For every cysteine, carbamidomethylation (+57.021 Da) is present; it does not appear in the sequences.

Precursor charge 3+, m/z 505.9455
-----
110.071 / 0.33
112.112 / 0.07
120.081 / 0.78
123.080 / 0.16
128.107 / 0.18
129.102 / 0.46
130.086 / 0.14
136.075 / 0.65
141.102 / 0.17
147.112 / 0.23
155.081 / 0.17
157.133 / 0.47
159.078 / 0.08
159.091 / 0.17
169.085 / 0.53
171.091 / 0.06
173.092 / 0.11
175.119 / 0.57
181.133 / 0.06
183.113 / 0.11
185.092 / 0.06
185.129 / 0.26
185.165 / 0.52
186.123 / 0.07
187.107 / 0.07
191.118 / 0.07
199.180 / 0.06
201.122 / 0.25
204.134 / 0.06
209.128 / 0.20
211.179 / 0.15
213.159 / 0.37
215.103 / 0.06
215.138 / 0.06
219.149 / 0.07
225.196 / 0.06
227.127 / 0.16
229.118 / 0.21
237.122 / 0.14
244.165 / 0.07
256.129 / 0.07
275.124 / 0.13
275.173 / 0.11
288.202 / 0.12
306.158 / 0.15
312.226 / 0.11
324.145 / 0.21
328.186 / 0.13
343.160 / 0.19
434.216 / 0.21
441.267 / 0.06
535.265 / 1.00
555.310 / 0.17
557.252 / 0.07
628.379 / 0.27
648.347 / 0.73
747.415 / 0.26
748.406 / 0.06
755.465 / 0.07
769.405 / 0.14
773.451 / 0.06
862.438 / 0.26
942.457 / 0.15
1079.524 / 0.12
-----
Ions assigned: y1 +R at 175.119; y2 +M at 306.158; y3 +Q at 434.216; y4 +T at 535.265; y5 +L at 648.347; y6 +V at 747.415; y7 +D at 862.438; b2 +LV at 213.159; b3 +V at 312.226; b4 +E at 441.267; b5 +N at 555.310; b7 +VD at 769.405; a2 at 185.165; internal VVE at 328.186; internal VEN at 343.160
Candidate: LVVENVDVLTQMR
Match confidence: confident, 99%
Mass error: +1.3 ppm
Intensity explained: 37%
Backbone bonds with an ion: 11 of 12
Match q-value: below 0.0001
Protein match: Nck-associated protein 1 (Nckap1, P28660)
Protein positions: 869-881

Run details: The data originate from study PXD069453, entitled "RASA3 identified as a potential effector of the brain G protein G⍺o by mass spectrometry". organism=Mus musculus. Recorded for this sample: material: whole brain lysate immunoprecipitate; treatment: anti-Gαo IP, GTPγS; dose: 100 µM nucleotide; extract: gel plug in-gel tryptic digest. Protein cleavage by trypsin. Run on Q Exactive Plus.